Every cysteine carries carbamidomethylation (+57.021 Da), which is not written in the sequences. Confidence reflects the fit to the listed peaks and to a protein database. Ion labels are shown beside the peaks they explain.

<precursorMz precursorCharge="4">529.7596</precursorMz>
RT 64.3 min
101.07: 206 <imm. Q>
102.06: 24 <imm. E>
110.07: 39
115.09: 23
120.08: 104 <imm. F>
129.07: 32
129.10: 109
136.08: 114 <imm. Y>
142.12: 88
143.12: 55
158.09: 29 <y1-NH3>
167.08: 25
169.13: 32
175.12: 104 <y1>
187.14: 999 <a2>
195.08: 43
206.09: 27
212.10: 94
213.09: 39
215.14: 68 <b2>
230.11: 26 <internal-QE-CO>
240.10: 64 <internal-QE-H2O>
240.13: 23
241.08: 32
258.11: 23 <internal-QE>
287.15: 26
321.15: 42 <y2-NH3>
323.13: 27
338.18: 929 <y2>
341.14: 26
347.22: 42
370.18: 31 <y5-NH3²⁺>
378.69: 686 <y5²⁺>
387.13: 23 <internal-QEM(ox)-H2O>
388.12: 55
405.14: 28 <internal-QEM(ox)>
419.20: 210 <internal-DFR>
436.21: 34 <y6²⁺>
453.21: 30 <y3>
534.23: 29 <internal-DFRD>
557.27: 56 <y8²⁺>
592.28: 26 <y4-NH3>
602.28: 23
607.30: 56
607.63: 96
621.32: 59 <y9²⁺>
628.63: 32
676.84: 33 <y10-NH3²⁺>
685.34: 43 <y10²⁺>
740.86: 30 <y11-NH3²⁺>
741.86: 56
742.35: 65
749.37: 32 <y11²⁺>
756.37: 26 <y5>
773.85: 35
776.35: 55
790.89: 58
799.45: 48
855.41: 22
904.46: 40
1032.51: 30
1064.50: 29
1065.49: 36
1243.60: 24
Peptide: TIQEM(ox)QQKLEDFRDYR [99%]
PTMs: oxidation on M5; From protein: Alpha-actinin-4 (ACTN4, O43707); Protein positions: 324-339; Measured neutral mass: 2115.009 Da; Order taken from the database: T1-I2, Q3-M5, L9-E10, F12-R13

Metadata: Sample from Homo sapiens. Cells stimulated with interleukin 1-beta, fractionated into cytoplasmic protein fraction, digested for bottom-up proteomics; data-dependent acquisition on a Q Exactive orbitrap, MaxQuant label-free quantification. Conditions of this sample: material: primary fibroblasts; treatment: interleukin 1-beta; extract: cytoplasmic fraction; method: Q Exactive, data-dependent, label-free. The peptides result from digestion with trypsin. Fragment ions were generated by HCD.